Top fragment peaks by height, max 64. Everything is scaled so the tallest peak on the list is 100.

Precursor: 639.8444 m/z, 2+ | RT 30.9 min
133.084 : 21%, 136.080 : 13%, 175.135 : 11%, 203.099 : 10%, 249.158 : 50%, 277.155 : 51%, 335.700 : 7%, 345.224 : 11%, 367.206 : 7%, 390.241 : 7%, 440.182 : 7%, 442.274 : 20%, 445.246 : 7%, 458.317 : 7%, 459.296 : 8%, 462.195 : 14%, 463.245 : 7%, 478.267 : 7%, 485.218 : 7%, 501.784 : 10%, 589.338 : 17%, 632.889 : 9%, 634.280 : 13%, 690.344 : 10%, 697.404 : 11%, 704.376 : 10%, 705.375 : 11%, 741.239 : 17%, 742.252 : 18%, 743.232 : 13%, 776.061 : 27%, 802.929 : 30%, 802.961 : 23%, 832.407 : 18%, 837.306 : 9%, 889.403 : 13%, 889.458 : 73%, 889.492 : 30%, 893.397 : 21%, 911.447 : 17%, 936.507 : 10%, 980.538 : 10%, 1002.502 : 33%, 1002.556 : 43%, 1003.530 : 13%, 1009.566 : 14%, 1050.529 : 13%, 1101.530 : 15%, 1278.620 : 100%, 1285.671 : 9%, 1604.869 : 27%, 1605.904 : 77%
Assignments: {"y3": 345.224, "y4": 442.274, "y5": 589.338, "y6": 704.376, "y7": 832.407, "y8": 889.458, "y8^2+": 445.246, "y9": 1002.556, "y9^2+": 501.784, "b2": 277.155, "b3": 390.241, "b6": 690.344, "a1": 136.080, "a2": 249.158}
Putative peptide: YLLGQDFPGIR
Reliability: firm, 99%
PTMs: none
Molecular formula: C60H91N15O16
Mass error: -2.0 ppm
Share of listed intensity explained: 33%
Cleavages seen: 7 of 10
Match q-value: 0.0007
Order taken from the database: Y1-L2, G9-R11

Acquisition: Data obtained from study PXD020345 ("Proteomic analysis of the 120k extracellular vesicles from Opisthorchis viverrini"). Derived from Opisthorchis viverrini. Conditions of this sample: material: 120k extracellular vesicles from adult worm excretory/secretory products; medium: RPMI 1640 with 1% glucose; extract: intravesicular cargo proteins (sonication release); fraction: gel slice 2. Cleavage enzyme: trypsin. Mass spectrometer used: TripleTOF 6600.